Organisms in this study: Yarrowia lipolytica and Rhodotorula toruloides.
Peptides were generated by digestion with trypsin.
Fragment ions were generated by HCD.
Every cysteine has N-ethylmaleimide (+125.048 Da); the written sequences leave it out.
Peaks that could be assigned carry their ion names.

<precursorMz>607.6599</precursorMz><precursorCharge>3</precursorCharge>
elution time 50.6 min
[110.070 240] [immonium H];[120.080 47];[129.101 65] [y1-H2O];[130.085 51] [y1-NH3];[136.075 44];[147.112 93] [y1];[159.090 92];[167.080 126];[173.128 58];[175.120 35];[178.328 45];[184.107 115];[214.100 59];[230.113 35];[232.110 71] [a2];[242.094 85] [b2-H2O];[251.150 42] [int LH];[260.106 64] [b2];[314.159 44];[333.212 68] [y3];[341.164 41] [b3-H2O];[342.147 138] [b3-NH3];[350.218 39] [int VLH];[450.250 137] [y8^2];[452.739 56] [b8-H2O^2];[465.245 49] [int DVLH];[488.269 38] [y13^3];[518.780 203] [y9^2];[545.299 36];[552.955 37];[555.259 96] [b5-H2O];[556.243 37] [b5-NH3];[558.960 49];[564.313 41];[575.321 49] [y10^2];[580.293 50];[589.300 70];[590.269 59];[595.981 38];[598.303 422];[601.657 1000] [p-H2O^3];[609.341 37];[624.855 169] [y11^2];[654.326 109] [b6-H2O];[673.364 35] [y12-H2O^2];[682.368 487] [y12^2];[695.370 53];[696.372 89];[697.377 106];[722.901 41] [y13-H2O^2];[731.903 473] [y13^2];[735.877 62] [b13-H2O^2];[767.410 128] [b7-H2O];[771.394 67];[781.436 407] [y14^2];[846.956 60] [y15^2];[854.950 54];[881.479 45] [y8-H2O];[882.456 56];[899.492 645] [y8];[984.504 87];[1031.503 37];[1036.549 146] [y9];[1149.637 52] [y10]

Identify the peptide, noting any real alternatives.
1. QMVVDVLHPTRPN[Deamidated]VSK [high]